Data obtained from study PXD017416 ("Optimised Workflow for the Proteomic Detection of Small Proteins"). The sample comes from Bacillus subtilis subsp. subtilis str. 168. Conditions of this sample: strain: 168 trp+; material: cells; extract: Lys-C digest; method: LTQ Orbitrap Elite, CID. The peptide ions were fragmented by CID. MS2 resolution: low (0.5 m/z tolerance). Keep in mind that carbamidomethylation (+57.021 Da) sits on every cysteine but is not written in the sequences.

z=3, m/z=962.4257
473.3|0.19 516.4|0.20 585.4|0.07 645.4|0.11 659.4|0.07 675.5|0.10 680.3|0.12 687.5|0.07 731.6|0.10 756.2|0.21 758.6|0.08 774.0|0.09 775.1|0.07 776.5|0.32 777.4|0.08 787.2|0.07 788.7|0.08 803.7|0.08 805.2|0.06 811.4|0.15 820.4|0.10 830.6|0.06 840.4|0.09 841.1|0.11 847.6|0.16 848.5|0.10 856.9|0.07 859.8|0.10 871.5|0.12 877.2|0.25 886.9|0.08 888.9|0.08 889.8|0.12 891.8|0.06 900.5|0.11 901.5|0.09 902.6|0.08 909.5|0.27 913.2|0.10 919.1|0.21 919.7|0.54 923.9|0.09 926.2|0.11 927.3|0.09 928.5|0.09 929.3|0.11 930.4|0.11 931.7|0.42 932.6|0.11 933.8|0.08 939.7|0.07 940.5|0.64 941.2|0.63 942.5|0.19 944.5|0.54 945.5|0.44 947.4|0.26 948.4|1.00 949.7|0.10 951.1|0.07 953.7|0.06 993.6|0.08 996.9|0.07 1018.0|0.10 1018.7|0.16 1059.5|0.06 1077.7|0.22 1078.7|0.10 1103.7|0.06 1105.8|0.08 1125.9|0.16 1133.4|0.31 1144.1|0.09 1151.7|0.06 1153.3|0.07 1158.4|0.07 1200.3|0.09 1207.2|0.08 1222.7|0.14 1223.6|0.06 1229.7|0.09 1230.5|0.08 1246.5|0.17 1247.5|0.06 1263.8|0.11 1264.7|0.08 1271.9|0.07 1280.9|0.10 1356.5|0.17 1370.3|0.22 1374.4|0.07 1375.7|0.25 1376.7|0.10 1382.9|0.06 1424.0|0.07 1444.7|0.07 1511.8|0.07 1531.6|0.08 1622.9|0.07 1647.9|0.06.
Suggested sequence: (+43.01)-GQSVCRSEADLESCWETAMEGGRVK
Posterior probability: 70%
Lower-ranked matches: other, 30%
Measured neutral mass: 2884.255 Da
Fragment annotation:
516.4  y5
645.4  y6
756.2  y13 2+
776.5  y7
777.4  y7 isotope
820.4  y14 2+
847.6  y8
848.5  y8 isotope
877.2  y15 2+
929.3  y24 3+ or b8-H2O
930.4  b8-NH3 or y9-H2O
947.4  b8
948.4  y9
1018.7  b9
1059.5  y10-H2O
1077.7  y10
1078.7  y10 isotope
1133.4  b10
1229.7  b11-NH3
1246.5  b11
1247.5  b11 isotope
1263.8  y11
1264.7  y11 isotope
1370.3  b24 2+
1375.7  b12
1376.7  b12 isotope
1444.7  b13-H2O
1622.9  b14